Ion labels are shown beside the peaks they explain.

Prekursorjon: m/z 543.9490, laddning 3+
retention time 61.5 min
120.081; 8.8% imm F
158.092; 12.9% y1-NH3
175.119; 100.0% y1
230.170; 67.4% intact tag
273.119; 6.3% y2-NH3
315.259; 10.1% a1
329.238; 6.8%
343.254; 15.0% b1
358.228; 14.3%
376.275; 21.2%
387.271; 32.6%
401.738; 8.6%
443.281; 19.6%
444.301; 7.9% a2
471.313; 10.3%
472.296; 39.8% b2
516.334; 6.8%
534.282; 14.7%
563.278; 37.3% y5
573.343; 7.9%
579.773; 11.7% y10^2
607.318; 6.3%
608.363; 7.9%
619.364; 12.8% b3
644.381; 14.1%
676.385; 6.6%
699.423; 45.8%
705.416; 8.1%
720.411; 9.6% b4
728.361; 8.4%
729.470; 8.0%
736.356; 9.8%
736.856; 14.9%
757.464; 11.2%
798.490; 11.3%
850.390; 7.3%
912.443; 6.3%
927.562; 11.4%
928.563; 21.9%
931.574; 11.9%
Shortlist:
#1 (tmt)-IEFTPIDSSVDR + a sodium ion in place of a proton (+21.982 Da) (site open), strong, 90%
Measured neutral mass: 1628.825 Da

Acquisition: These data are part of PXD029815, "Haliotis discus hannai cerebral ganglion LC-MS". organism=Haliotis discus hannai. The sample: run type: fraction series; material: cerebral ganglion; time of day: 00:00 (group D) and 12:00 (group L) mixed in TMT set. The proteins were cleaved with trypsin. Instrument = LTQ FT; fragmentation = HCD.